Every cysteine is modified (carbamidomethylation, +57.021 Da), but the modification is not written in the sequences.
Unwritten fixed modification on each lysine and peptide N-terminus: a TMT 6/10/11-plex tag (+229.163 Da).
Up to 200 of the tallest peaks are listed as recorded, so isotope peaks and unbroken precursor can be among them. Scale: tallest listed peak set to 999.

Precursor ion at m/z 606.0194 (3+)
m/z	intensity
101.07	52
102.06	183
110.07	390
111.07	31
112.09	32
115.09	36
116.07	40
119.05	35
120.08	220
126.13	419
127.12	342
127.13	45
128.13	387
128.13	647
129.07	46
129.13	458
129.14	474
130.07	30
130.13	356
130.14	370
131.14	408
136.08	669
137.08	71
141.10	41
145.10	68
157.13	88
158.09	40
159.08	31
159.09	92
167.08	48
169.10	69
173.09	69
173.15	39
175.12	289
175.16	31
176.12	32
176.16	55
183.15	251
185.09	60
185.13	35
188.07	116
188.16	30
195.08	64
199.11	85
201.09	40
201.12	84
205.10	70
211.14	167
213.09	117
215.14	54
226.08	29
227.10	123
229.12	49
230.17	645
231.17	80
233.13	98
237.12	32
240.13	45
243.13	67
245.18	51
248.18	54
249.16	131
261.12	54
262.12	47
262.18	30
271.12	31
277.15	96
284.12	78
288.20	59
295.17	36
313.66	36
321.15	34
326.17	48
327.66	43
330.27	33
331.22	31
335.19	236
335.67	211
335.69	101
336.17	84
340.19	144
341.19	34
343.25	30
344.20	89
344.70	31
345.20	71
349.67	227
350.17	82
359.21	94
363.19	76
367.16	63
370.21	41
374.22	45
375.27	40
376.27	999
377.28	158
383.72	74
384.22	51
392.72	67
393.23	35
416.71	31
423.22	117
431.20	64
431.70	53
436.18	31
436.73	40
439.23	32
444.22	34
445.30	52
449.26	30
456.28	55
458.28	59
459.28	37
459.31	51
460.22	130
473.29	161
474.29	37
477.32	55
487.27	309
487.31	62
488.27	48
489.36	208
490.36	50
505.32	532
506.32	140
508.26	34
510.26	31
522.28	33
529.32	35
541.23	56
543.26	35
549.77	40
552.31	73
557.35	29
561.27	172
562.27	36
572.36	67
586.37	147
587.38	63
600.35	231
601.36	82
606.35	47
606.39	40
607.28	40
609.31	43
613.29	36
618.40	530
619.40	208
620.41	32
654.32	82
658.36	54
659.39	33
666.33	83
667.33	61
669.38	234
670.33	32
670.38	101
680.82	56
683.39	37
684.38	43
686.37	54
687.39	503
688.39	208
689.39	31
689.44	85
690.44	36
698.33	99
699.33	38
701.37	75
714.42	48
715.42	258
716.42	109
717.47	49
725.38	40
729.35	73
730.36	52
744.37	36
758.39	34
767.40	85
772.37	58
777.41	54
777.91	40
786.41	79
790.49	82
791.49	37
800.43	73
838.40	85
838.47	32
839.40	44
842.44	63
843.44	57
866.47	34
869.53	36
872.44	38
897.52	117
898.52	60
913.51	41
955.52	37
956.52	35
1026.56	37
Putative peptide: EQISPLETALEK (confidence 99%)
Elemental formula: C75[13C]8H140N16[15N]2O26 | Mass error: -1.7 ppm | Explained intensity: 47% | Neutral mass: 1815.036 Da
Assigned peaks:
m/z 376.27: y1+
m/z 128.13: reporter ion
m/z 230.17: tag ion
m/z 505.32: y2+
m/z 618.40: y3+
m/z 687.39: b4+
m/z 129.14: reporter ion
m/z 129.13: reporter ion
m/z 126.13: reporter ion
m/z 131.14: reporter ion
m/z 128.13: reporter ion
m/z 130.14: reporter ion
m/z 130.13: reporter ion
m/z 127.12: reporter ion
m/z 487.27: b2+
m/z 669.38: b4-H2O+
m/z 600.35: b3+
m/z 688.39: b4+ isotope
m/z 619.40: y3+ isotope
m/z 102.06: immonium E
m/z 377.28: y1+ isotope
m/z 340.19: internal PLE
m/z 506.32: y2+ isotope
m/z 897.52: b6+
m/z 670.38: b4-H2O+ isotope
m/z 359.21: b1+
m/z 689.44: y4+
m/z 790.49: y5+
m/z 601.36: b3+ isotope
m/z 231.17: tag ion isotope
m/z 572.36: a3+
m/z 487.31: y2-H2O+
m/z 101.07: immonium Q
m/z 488.27: b2+ isotope
m/z 127.13: reporter ion
m/z 459.28: a2+
m/z 791.49: y5+ isotope
m/z 1026.56: b7+
m/z 690.44: y4+ isotope
m/z 869.53: a6+
m/z 341.19: internal PLE isotope
m/z 659.39: a4+
m/z 620.41: y3+ 2nd isotope
m/z 689.39: b4+ 2nd isotope
m/z 331.22: a1+

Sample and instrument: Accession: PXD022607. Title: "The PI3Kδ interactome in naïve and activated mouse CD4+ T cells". The sample was sourced from Mus musculus. Sample conditions: material: CD4+ T cell blasts; extract: streptavidin affinity purification; mixed: p110δ-AviTag vs control pull-down, unstimulated vs TCR-stimulated. The peptides come from proteins digested with trypsin. Which instrument and fragmentation? Q Exactive Plus and HCD.